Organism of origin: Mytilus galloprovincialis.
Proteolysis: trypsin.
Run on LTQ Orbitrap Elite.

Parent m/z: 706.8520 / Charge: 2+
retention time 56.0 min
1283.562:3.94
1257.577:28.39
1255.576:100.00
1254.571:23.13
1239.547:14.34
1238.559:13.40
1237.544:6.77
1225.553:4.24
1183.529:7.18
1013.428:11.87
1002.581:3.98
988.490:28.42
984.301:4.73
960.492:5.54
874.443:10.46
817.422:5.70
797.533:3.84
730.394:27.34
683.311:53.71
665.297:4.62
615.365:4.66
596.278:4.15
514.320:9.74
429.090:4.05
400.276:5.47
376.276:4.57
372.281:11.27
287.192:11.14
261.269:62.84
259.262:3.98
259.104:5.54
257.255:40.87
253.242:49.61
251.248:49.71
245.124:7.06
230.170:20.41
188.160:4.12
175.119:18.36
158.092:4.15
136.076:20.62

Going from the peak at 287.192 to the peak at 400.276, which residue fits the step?
Spacing 113.084 -> leucine or isoleucine (L/I), residue mass 113.084.

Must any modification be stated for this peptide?
Yes, this peptide has a TMT 6/10/11-plex tag on the N-terminus.

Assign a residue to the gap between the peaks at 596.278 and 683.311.
The gap equals 87.033 and corresponds to serine (S), which has a residue mass of 87.032.

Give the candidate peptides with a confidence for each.
(tmt)-GLNTDSGNYSR (prob. 99%)

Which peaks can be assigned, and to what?
y6	683.311
b8	988.490
b5	730.394
imm(Y)	136.076
intact tag	230.170
y1	175.119
y9	1013.428
a2	372.281
b1	287.192
b7	874.443
b3	514.320
y2-NH3	245.124
b6	817.422
SGN internal	259.104
a8	960.492
b2	400.276
b4	615.365
y6-H2O	665.297
y1-NH3	158.092
y5	596.278

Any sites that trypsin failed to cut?
No, none.

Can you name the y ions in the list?
y1, y5, y6 and y9.

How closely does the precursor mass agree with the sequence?
The error is 0.0 ppm relative to the theoretical m/z of 706.8520.

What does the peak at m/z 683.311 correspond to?
The ion y6 accounts for m/z 683.311: the last 6 residues (SGNYSR), charge 1+.